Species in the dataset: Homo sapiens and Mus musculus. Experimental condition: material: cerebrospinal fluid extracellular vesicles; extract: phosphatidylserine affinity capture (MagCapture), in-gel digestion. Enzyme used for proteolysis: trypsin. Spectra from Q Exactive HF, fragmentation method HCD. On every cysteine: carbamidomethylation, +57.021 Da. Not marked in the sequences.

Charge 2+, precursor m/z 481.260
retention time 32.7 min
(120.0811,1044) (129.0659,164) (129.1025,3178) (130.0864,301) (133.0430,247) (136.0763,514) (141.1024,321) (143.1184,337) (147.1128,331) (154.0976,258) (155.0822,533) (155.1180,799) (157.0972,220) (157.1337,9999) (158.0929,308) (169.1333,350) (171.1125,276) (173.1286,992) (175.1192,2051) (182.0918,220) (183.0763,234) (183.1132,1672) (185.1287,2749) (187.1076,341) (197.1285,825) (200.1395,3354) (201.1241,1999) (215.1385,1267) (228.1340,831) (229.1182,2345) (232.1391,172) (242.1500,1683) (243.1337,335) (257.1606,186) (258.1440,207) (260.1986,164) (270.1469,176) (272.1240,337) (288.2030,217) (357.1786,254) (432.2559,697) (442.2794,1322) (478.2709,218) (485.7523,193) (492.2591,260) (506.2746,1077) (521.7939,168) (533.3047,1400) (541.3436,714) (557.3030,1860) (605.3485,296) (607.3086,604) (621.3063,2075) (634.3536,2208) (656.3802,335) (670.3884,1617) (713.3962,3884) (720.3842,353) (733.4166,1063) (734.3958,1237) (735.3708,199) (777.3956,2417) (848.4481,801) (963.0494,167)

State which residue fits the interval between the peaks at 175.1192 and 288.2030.
Gap 113.0838: leucine or isoleucine (L/I), residue mass 113.0841.

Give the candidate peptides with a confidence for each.
ALGVN[Deamidated]AM[Oxidation]LR 0.99

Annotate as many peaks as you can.
175.12 [y1], 288.20 [y2], 506.27 [y4], 621.31 [y5], 777.40 [y7], 185.13 [b2], 242.15 [b3], 158.09 [y1-17], 442.28 [y4-64], 557.30 [y5-64], 713.40 [y7-64], 157.13 [a2], 272.12 [int GVN[Deamidated]]

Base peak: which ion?
The signal at m/z 157.1337 corresponds to a2, namely the first 2 residues (AL), charge 1+, minus CO.

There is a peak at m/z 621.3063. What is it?
It is y5 at m/z 621.3063: the last 5 residues (NAMLR), charge 1+.

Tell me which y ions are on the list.
y1, y2, y4, y5 and y7.